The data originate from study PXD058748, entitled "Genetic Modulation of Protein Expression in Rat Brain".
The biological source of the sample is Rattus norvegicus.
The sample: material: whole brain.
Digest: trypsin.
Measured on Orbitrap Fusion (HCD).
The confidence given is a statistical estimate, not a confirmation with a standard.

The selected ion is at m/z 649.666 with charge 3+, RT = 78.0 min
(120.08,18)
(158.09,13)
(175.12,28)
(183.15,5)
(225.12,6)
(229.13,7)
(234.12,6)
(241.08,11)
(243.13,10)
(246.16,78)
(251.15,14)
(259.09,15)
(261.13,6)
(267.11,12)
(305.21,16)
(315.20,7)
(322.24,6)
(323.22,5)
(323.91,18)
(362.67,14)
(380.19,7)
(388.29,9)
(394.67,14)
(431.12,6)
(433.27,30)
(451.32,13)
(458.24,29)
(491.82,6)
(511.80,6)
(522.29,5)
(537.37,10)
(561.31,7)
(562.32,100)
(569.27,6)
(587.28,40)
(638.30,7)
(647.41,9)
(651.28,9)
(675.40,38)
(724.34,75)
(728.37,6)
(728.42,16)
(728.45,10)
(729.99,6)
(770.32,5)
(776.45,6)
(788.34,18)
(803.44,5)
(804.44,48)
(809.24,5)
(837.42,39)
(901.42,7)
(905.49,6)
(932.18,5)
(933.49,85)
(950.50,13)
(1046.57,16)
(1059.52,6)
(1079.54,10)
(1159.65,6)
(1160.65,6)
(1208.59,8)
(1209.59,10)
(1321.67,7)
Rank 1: [TMTpro]-QELEEILHEM[Oxidation]EAR, near certain
Mods: a TMTpro tag on the N-terminus and oxidation on M10; Molecular formula: C76[13C]7H136N20[15N]2O29S; Monoisotopic mass: 1945.9740 Da; Intensity explained: 81%; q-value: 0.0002; Observed mass: 1945.976 Da
Fragment assignments:
- y1-NH3, 158.09
- y1, 175.12
- int. EL-H2O, 225.12
- y2-NH3, 229.13
- int. EE-H2O, 241.08
- int. EL, 243.13
- y2, 246.16
- int. LH, 251.15
- int. EE, 259.09
- int. HE, 267.11
- cleaved tag, 305.21
- y6-CH4SO²⁺, 362.67
- int. LHE, 380.19
- y6²⁺, 394.67
- b1, 433.27
- y4-CH4SO, 458.24
- b2, 562.32
- y5-CH4SO, 587.28
- a3, 647.41
- y5, 651.28
- b3, 675.40
- y6-CH4SO, 724.34
- y6-H2O, 770.32
- a4, 776.45
- y6, 788.34
- b4, 804.44
- y7-CH4SO, 837.42
- y7, 901.42
- a5, 905.49
- b5, 933.49
- y8-CH4SO, 950.50
- b6, 1046.57
- y9-CH4SO, 1079.54
- b7, 1159.65
- b7 isotope, 1160.65
- y10-CH4SO, 1208.59
- y10-CH4SO isotope, 1209.59
- y11-CH4SO, 1321.67